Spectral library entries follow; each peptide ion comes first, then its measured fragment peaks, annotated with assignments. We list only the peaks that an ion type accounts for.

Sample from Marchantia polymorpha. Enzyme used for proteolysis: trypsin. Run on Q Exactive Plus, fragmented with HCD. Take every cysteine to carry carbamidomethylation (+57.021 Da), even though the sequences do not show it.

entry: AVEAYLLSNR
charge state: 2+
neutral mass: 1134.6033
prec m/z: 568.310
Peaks
102.055 <0.08> "imm(E)"
136.075 <0.20> "imm(Y)"
143.118 <1.00> "a2"
158.091 <0.02> "y1-NH3"
171.112 <0.70> "b2"
173.091 <0.04> "int(EA-CO)"
173.128 <0.05> "int(LS-CO)"
175.119 <0.20> "y1"
183.076 <0.03> "int(EA-H2O)"
183.112 <0.03> "int(LS-H2O)"
199.180 <0.04> "int(LL-CO)"
201.086 <0.10> "int(EA)"
201.122 <0.08> "int(LS)"
227.175 <0.03> "int(LL)"
229.117 <0.05> "int(VE)"
235.107 <0.05> "int(AY)"
272.134 <0.02> "y2-NH3"
289.158 <0.07> "y2"
300.154 <0.27> "b3"
343.199 <0.02> "a4"
346.137 <0.03> "int(EAY-H2O)"
348.190 <0.04> "int(AYL)"
359.165 <0.04> "y3-NH3"
364.148 <0.05> "int(EAY)"
371.191 <0.12> "b4"
376.193 <0.36> "y3"
472.252 <0.04> "y4-NH3"
489.277 <0.45> "y4"
534.252 <0.03> "b5"
585.337 <0.02> "y5-NH3"
602.362 <0.48> "y5"
748.392 <0.03> "y6-NH3"
765.423 <0.53> "y6"
836.461 <0.44> "y7"
947.487 <0.08> "y8-H2O"
965.502 <0.71> "y8"
Reliability: 0.99

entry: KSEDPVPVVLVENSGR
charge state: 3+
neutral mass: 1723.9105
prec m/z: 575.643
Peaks
102.055 <0.07> "imm(E)"
129.112 <0.03> "imm(R)"
158.092 <0.04> "y1-NH3"
169.133 <0.29> "int(PV-CO)"
175.119 <0.11> "y1"
185.164 <0.28> "int(VL-CO)"
197.128 <0.31> "int(PV)"
201.123 <0.29> "int(VE-CO)"
213.159 <0.16> "int(VL)"
229.118 <0.25> "int(VE)"
232.140 <0.08> "y2"
296.197 <0.23> "int(VPV)"
319.171 <0.07> "y3"
328.666 <0.08> "b6^2"
331.166 <0.05> "y6^2"
377.192 <0.28> "b7^2"
387.710 <0.04> "y7^2"
409.280 <0.05> "int(PVVL)"
416.187 <0.04> "y4-NH3"
426.729 <0.08> "b8^2"
433.214 <0.42> "y4"
442.192 <0.06> "b4-H2O"
460.203 <0.22> "b4"
476.258 <0.12> "b9^2"
535.304 <0.09> "y10^2"
544.250 <0.07> "y5-H2O"
545.234 <0.03> "y5-NH3"
557.252 <0.12> "b5"
562.257 <0.92> "y5"
628.325 <0.05> "a6"
638.310 <0.05> "b6-H2O"
644.301 <0.03> "y6-NH3"
656.324 <1.00> "b6"
661.325 <0.94> "y6"
747.400 <0.13> "b14^2"
755.390 <0.06> "y14^2"
757.386 <0.03> "y7-NH3"
774.408 <0.78> "y7"
824.445 <0.07> "a8"
852.444 <0.71> "b8"
873.478 <0.43> "y8"
923.513 <0.05> "a9"
951.512 <0.57> "b9"
972.545 <0.09> "y9"
1064.592 <0.16> "b10"
1069.593 <0.17> "y10"
Reliability: 0.99

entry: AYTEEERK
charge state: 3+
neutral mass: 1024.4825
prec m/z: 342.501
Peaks
102.055 <0.07> "imm(E)"
112.087 <0.01> "imm(R-NH3)"
129.102 <0.13> "y1-H2O"
130.086 <0.06> "y1-NH3"
136.076 <1.00> "imm(Y)"
147.113 <0.22> "y1"
152.110 <0.01> "y2^2"
203.102 <0.20> "int(TE-CO)"
207.113 <0.34> "a2"
207.626 <0.02> "y3-H2O^2"
213.086 <0.03> "int(TE-H2O)"
231.097 <0.11> "int(TE)"
235.108 <0.04> "b2"
237.122 <0.08> "int(YT-CO)"
241.081 <0.02> "int(EE-H2O)"
247.108 <0.02> "int(YT-H2O)"
259.091 <0.01> "int(EE)"
265.118 <0.03> "int(YT)"
272.147 <0.02> "y4-H2O^2"
281.152 <0.01> "y4^2"
303.214 <0.06> "y2"
336.669 <0.10> "y5-H2O^2"
345.675 <0.05> "y5^2"
387.193 <0.05> "y6-H2O^2"
396.198 <0.24> "y6^2"
415.193 <0.02> "int(EER)"
432.257 <0.09> "y3"
468.723 <0.04> "y7-H2O^2"
477.729 <0.05> "y7^2"
543.291 <0.03> "y4-H2O"
561.298 <0.30> "y4"
672.332 <0.03> "y5-H2O"
690.342 <0.19> "y5"
791.388 <0.09> "y6"
Reliability: 0.99

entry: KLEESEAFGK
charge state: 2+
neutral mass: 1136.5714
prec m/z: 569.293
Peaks
101.108 <0.06> "a1"
102.055 <0.01> "imm(E)"
120.081 <0.11> "imm(F)"
129.102 <1.00> "y1-H2O"
130.086 <0.08> "y1-NH3"
147.113 <0.14> "y1"
186.123 <0.08> "y2-H2O"
187.107 <0.02> "y2-NH3"
204.134 <0.29> "y2"
214.191 <0.02> "a2"
215.138 <0.01> "int(LE-CO)"
224.175 <0.05> "b2-H2O"
225.159 <0.05> "b2-NH3"
242.185 <0.08> "b2"
243.134 <0.03> "int(LE)"
288.118 <0.03> "int(SEA)"
351.201 <0.18> "y3"
353.218 <0.04> "b3-H2O"
354.202 <0.01> "b3-NH3"
371.228 <0.04> "b3"
372.174 <0.02> "int(LEE)"
422.239 <0.10> "y4"
435.186 <0.02> "int(SEAF)"
472.279 <0.01> "a4"
500.270 <0.03> "b4"
551.282 <0.04> "y5"
560.286 <0.04> "p-H2O^2"
560.780 <0.22> "p-NH3^2"
638.314 <0.10> "y6"
716.339 <0.03> "b6"
749.341 <0.03> "y7-H2O"
767.356 <0.14> "y7"
769.369 <0.02> "b7-H2O"
770.359 <0.02> "b7-NH3"
787.379 <0.08> "b7"
878.389 <0.06> "y8-H2O"
896.398 <0.48> "y8"
906.453 <0.01> "a8"
934.446 <0.06> "b8"
991.463 <0.06> "b9"
1009.482 <0.36> "y9"
Reliability: 0.99

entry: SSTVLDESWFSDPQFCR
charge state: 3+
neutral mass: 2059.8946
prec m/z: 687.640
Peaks
102.055 <0.04> "imm(E)"
120.081 <0.90> "imm(F)"
147.076 <0.05> "a2"
157.060 <0.02> "b2-H2O"
159.091 <0.33> "imm(W)"
173.128 <0.10> "int(TV-CO)"
175.071 <0.06> "b2"
175.118 <0.07> "y1"
183.112 <0.04> "int(TV-H2O)"
185.165 <0.06> "int(VL-CO)"
201.123 <0.15> "int(TV)"
207.112 <0.02> "int(FS-CO)"
213.159 <0.03> "int(VL)"
226.117 <0.06> "int(PQ)"
229.118 <0.13> "int(LD)"
235.106 <0.03> "int(FS)"
245.076 <0.04> "int(DE)"
246.124 <0.03> "int(SW-CO)"
258.108 <0.21> "b3-H2O"
274.117 <0.08> "int(SW)"
276.118 <0.05> "b3"
335.146 <0.06> "y2"
345.653 <0.05> "y5-NH3^2"
347.192 <0.03> "a4"
350.133 <0.02> "int(FSD)"
354.167 <0.40> "y5^2"
357.176 <0.12> "b4-H2O"
358.161 <0.03> "int(LDE)"
375.188 <0.07> "b4"
403.166 <0.03> "y6-NH3^2"
411.681 <0.02> "y6^2"
429.233 <0.02> "int(TVLD)"
445.194 <0.04> "int(LDES)"
460.273 <0.02> "a5"
465.192 <0.02> "y3-NH3"
470.260 <0.03> "b5-H2O"
482.216 <0.14> "y3"
488.270 <0.02> "b5"
585.282 <0.02> "b6-H2O"
593.253 <0.03> "y4-NH3"
610.274 <0.09> "y4"
690.299 <0.04> "y5-NH3"
707.327 <1.00> "y5"
801.365 <0.02> "b8-H2O"
822.352 <0.12> "y6"
909.385 <0.25> "y7"
987.431 <0.02> "y16^2"
1038.436 <0.03> "y8-H2O"
1056.456 <0.15> "y8"
Reliability: 0.99

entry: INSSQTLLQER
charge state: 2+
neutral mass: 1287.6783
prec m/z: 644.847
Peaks
101.072 <0.19> "imm(Q)"
102.055 <0.47> "imm(E)"
175.119 <0.75> "y1"
200.140 <0.21> "a2"
211.107 <0.26> "b2-NH3"
228.134 <0.70> "b2"
432.220 <0.26> "y3"
545.303 <0.49> "y4"
658.387 <0.34> "y5"
759.430 <0.67> "y6"
887.488 <0.49> "y7"
974.518 <0.55> "y8"
1061.564 <1.00> "y9"
1175.593 <0.31> "y10"
Reliability: 0.99